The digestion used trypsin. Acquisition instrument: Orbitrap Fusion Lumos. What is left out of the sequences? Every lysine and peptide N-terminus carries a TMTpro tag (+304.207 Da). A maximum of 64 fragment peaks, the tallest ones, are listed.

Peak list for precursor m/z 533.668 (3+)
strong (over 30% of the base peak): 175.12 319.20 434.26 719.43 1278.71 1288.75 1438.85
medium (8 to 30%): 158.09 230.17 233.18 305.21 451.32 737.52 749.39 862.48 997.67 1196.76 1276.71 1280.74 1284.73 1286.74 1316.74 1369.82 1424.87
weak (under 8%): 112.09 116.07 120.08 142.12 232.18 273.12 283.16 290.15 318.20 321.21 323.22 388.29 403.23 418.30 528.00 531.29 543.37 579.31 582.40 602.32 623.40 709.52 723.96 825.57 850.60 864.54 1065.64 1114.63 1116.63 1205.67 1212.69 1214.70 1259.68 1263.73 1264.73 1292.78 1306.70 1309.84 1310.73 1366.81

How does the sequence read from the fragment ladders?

The uncharged mass of the precursor at m/z 533.668 (3+) is 1597.982 Da.

Stepping through the y ions from the C-terminus, beginning from water plus a proton (19.018):
y1 175.12: +156.10 = R
y2 290.15: +115.03 = D
y3 403.23: +113.08 = L/I
y4 531.29: +128.06 = Q
y5 602.32: +71.03 = A
y6 749.39: +147.07 = F
y7 862.48: +113.09 = L/I
Between the last y ion and the whole peptide (MH+): 736.51 = K(+304.21) with the terminal +304.21

b series, N-terminal end first, starting from the mass of a proton (1.007):
b1 737.52: +736.51 = K(+304.21) with the terminal +304.21
b2 850.60: +113.08 = L/I
b3 997.67: +147.07 = F
b5 1196.76: +199.09 = a gap consistent with A + Q
b6 1309.84: +113.08 = L/I
b7 1424.87: +115.03 = D
Going from the last b ion to the whole peptide (MH+ minus water): 156.11 = R

Record: peptide KIFAQLDR, matched; mass 1597.980 Da, calculated. Caveat: nothing in these steps tells L from I.

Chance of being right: 99%
Ion assignments: 112.09 (imm R-NH3) | 120.08 (imm F) | 158.09 (y1-NH3) | 175.12 (y1) | 273.12 (y2-NH3) | 290.15 (y2) | 305.21 (whole tag) | 403.23 (y3) | 528.00 (parent-NH3³⁺) | 531.29 (y4) | 602.32 (y5) | 709.52 (a1) | 737.52 (b1) | 749.39 (y6) | 850.60 (b2) | 862.48 (y7) | 997.67 (b3) | 1196.76 (b5) | 1309.84 (b6) | 1424.87 (b7)